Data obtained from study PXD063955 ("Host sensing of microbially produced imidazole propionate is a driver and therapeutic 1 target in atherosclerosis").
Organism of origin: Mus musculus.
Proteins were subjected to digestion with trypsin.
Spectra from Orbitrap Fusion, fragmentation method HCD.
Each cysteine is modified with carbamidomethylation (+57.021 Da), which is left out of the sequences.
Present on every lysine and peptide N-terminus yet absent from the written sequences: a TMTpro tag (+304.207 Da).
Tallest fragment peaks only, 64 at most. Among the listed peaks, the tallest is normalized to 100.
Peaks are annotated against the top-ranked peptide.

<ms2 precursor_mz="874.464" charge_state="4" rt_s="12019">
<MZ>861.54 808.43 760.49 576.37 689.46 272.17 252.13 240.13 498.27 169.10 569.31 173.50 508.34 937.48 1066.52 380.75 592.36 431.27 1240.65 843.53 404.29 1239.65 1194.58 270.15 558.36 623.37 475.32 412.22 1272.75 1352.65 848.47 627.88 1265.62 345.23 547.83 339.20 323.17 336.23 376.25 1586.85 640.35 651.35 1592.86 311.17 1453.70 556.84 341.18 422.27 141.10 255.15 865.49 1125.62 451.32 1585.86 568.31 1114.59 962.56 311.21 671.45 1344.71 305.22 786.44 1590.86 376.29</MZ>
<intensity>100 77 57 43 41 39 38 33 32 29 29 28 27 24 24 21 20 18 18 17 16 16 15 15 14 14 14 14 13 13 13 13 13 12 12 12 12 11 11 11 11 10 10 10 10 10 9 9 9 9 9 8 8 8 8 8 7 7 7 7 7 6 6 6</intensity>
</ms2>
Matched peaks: {"int PA-CO": 141.10, "int PA": 169.10, "int AAP": 240.13, "int ATP-H2O": 252.13, "y2-NH3": 255.15, "int ATP": 270.15, "y2": 272.17, "tag ion": 305.22, "int AAPA": 311.17, "int PAAV": 339.20, "int ATPA": 341.18, "b1": 376.25, "int PATAA": 412.22, "b2": 475.32, "y4": 498.27, "b3-H2O": 558.36, "y5": 569.31, "b3": 576.37, "y6": 640.35, "b4-H2O": 671.45, "b4": 689.46, "b5": 760.49, "y8": 808.43, "b6-H2O": 843.53, "b6": 861.54, "y9": 937.48, "y10": 1066.52, "y11": 1194.58, "y12": 1265.62, "b11": 1272.75, "y13": 1352.65, "y14": 1453.70}
Candidate peptides: {"AVTIATPATAAPAAVSAATTTSAQEEPAAAPEPR": "99%"}
Modified residues: only the fixed ones
Molecular formula: C144[13C]7H249N39[15N]2O53
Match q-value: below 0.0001
Protein match: Serine/arginine repetitive matrix protein 1 (Srrm1, Q52KI8)
Species: Mus musculus